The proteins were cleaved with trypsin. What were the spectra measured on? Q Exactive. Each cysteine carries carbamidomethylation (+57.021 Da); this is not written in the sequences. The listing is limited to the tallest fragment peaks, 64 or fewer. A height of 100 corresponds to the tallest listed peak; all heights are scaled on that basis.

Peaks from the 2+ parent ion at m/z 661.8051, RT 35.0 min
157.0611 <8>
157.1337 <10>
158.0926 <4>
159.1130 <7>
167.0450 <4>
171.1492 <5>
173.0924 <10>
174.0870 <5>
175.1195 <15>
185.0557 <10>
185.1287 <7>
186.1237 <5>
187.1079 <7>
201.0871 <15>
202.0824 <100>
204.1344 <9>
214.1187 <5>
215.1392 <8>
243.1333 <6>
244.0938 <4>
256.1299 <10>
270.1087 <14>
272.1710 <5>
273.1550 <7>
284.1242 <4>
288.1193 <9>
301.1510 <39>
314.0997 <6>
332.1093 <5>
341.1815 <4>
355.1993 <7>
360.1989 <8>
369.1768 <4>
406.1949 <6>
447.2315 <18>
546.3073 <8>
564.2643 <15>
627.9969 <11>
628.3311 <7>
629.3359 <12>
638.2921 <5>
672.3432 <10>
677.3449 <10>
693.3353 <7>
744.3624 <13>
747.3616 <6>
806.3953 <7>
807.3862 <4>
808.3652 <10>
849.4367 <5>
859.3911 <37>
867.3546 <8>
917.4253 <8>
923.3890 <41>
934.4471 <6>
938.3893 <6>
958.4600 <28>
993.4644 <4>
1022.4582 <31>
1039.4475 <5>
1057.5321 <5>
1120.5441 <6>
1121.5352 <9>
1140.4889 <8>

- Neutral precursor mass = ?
  Computed: 1321.596 Da. Method: (m/z − 1.00728) × 2.

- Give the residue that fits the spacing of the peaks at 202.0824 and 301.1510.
  Between the peaks lies a gap of 99.0686, matching valine (V), for which the residue mass is 99.0684.

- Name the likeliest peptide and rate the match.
  SNVVDDM(+15.99)VASNR (confidence 99%)

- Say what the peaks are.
  175.1195 (y1), 447.2315 (y4), 693.3353 (y6), 808.3652 (y7), 923.3890 (y8), 1022.4582 (y9), 1121.5352 (y10), 202.0824 (b2), 301.1510 (b3), 158.0926 (y1-NH3), 629.3359 (y6-CH4SO), 744.3624 (y7-CH4SO), 859.3911 (y8-CH4SO), 958.4600 (y9-CH4SO), 1057.5321 (y10-CH4SO), 185.0557 (b2-NH3), 284.1242 (b3-NH3), 174.0870 (a2), 273.1550 (a3), 186.1237 (internal-NV-CO), 214.1187 (internal-NV)

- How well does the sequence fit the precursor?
  The theoretical value, m/z 661.8039, yields a relative error of +1.8 ppm.

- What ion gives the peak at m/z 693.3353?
  The annotation at m/z 693.3353 is y6, which stands for the last 6 residues (MVASNR), charge 1+.